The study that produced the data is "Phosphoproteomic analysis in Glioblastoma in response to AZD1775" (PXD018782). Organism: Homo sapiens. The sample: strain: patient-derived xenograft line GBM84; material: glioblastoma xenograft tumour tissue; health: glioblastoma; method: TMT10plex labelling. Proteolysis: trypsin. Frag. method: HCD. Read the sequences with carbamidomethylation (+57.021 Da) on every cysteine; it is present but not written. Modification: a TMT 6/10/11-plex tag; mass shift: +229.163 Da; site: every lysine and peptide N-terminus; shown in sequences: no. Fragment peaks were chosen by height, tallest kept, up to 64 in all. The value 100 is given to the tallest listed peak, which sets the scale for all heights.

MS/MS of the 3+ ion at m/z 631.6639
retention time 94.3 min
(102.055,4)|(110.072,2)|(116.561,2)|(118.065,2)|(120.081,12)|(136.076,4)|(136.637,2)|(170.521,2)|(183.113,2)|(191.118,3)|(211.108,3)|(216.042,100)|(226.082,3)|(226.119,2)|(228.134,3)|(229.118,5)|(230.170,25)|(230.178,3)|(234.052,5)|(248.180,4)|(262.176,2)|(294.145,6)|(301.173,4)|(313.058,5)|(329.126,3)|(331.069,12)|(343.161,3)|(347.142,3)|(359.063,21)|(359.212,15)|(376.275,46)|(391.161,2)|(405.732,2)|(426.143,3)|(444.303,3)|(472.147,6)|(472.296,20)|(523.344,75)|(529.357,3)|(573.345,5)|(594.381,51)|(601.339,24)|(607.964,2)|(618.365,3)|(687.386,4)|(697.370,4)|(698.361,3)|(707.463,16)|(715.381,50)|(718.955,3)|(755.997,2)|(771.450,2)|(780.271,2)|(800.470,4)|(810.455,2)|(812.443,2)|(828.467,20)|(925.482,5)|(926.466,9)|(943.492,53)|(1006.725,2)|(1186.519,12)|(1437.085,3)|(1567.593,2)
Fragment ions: y1 +K at 376.275, y2 +F at 523.344, y2++ at 262.176, y3 +A at 594.381, y4 +L at 707.463, b1 +E at 359.212, b2 +L at 472.296, b3 +E at 601.339, b4 +N at 715.381, b5 +L at 828.467, b6 +D at 943.492, b7 +Y(+79.97) at 1186.519, b4-H2O at 697.370, b4-NH3 at 698.361, b5-H2O at 810.455, b6-H2O at 925.482, b6-NH3 at 926.466, a2 at 444.303, a3 at 573.345, a4 at 687.386, a5 at 800.470, internal NL at 228.134, internal LD at 229.118, internal DY(+79.97)-CO at 331.069, internal NLD at 343.161, internal DY(+79.97) at 359.063, internal LDY(+79.97) at 472.147, immonium E at 102.055, immonium F at 120.081, immonium Y at 136.076, immonium Y(ph) at 216.042, cleaved tag at 230.170
Best candidate: ELENLDY(+79.97)LAFK
Match confidence: 99%
Other possibilities: nothing close
Formula: C79[13C]8H136N15[15N]2O27P; Calculated monoisotopic mass: 1891.9738 Da; Explained intensity: 87%; Bond coverage: 10 of 10; Protein: Catenin alpha-3 (CTNNA3, Q9UI47); Position in protein: 180-190; Protein's organism: Homo sapiens; Neutral mass: 1891.970 Da; Residues whose order the peaks leave open: none